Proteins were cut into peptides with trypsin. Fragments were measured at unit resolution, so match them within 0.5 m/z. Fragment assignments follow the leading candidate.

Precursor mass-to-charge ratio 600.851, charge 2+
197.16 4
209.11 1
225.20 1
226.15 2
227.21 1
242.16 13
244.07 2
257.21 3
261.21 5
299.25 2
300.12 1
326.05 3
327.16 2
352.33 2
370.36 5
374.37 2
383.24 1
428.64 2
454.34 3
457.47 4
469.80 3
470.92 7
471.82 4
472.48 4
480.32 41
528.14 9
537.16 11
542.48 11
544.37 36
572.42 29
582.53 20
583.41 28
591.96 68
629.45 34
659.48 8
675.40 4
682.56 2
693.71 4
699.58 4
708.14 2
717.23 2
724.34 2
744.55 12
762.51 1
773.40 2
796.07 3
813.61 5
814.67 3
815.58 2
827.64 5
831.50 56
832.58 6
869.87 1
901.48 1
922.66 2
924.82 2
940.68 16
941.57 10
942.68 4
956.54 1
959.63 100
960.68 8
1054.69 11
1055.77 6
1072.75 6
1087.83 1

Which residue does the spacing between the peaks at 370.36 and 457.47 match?
It works out to 87.11, which fits serine (S) (residue mass 87.03).

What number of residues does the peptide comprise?
11 amino acid residues.

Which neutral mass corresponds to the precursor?
Neutral mass: 1199.687 Da; formula: (m/z − 1.00728) × 2.

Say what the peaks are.
ion	m/z
y2 +NK	261.21
y3 +L	374.37
y5 +PA	542.48
y6 +S	629.45
y7 +D	744.55
y8 +S	831.50
y9 +K	959.63
y9 2+	480.32
y10 2+ +K	544.37
b2 +IK	242.16
b3 +K	370.36
b4 +S	457.47
b5 +D	572.42
b6 +S	659.48
b8 +PA	827.64
b9 +L	940.68
b10 +N	1054.69
b10 2+	528.14
y8-H2O	813.61
b3-H2O	352.33
b9-H2O	922.66
p-H2O 2+	591.96
y8-H2O 13C	814.67
y8 13C	832.58
y9 13C	960.68
b10 13C	1055.77

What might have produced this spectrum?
{"IKKSDSPALNK": "high, 99%"}

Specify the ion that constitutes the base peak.
The ion observed at m/z 959.63 is y9. It represents the last 9 residues (KSDSPALNK), charge 1+.

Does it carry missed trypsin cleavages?
Count: 2. Location: after K2 and K3.

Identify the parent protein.
Small ribosomal subunit protein uS12 (rpsL, A6QEJ7), residues 16 to 26.